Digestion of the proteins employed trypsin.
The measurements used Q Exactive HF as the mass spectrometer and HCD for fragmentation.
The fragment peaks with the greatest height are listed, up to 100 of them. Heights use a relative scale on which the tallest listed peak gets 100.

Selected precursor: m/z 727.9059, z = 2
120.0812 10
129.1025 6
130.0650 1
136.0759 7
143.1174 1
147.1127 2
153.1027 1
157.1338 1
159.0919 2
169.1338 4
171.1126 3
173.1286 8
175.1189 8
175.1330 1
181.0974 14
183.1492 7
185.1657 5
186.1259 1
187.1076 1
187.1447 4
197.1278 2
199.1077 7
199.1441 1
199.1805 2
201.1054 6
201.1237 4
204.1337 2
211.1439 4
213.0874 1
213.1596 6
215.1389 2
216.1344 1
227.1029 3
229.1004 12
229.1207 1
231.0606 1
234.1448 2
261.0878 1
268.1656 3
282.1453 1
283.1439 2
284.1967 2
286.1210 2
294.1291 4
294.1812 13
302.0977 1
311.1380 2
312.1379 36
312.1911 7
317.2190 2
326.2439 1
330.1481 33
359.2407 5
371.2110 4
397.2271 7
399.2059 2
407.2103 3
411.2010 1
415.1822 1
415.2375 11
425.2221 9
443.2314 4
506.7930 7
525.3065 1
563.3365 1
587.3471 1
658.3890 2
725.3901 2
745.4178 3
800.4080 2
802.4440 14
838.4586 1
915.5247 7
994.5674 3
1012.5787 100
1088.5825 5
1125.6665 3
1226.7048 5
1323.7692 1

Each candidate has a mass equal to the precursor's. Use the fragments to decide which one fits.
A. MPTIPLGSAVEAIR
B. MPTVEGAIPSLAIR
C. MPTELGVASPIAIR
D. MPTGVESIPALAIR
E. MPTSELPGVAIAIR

Best fit: A
Ion types: b and y; matched: 16 for A, 8 for B, 8 for C, 8 for D and 8 for E.

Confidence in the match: firm
Fragment matches: 175.1189 is y1, 359.2407 is y3, 587.3471 is y5, 658.3890 is y6, 745.4178 is y7, 802.4440 is y8, 915.5247 is y9, 1012.5787 is y10, 506.7930 is y10^2+, 1125.6665 is y11, 563.3365 is y11^2+, 1226.7048 is y12, 1323.7692 is y13, 229.1004 is b2, 330.1481 is b3, 443.2314 is b4, 994.5674 is y10-18, 312.1379 is b3-18, 425.2221 is b4-18, 201.1054 is a2, 415.2375 is a4, 143.1174 is int. LG-28, 171.1126 is int. LG, 181.0974 is int. PT-18, 183.1492 is int. IP-28, 187.1447 is int. TI-28, 197.1278 is int. TI-18, 199.1077 is int. PT, 201.1237 is int. VE-28, 211.1439 is int. IP, 215.1389 is int. TI, 229.1207 is int. VE, 268.1656 is int. PLG, 294.1812 is int. PTI-18, 312.1911 is int. PTI, 525.3065 is int. PLGSAV